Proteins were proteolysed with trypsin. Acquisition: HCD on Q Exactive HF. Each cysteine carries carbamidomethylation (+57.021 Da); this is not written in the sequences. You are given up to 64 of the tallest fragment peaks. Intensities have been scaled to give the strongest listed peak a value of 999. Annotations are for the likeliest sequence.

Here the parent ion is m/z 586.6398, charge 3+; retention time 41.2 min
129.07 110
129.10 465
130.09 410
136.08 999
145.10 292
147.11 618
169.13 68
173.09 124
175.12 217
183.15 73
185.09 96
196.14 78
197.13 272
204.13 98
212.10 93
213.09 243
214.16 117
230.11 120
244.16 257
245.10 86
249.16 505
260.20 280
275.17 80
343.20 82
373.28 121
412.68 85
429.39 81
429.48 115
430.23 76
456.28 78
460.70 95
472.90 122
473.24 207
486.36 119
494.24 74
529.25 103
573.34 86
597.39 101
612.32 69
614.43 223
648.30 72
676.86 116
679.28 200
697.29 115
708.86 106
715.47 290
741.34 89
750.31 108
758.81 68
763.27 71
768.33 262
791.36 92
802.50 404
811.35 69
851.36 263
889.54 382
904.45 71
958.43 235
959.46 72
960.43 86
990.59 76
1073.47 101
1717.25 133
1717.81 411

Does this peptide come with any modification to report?
No modification to report.

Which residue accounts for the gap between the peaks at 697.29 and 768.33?
The two peaks differ by 71.04; this matches alanine (A), residue mass 71.04.

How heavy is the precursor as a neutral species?
A neutral mass of 1756.898 Da follows from (m/z − 1.00728) × 3.

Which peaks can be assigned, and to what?
| m/z | ion |
|---|---|
| 147.11 | y1 |
| 260.20 | y2 |
| 373.28 | y3 |
| 486.36 | y4 |
| 614.43 | y5 |
| 715.47 | y6 |
| 802.50 | y7 |
| 889.54 | y8 |
| 990.59 | y9 |
| 173.09 | b2 |
| 697.29 | b7 |
| 768.33 | b8 |
| 129.10 | y1-H2O |
| 130.09 | y1-NH3 |
| 597.39 | y5-NH3 |
| 679.28 | b7-H2O |
| 750.31 | b8-H2O |
| 851.36 | b9-H2O |
| 741.34 | b15-NH3^2 |
| 145.10 | a2 |
| 343.20 | internal-TQL |
| 430.23 | internal-STQL |
| 456.28 | internal-TQLL |

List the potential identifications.
ATNEHGSATSSTQLLIK
Reliability: 99%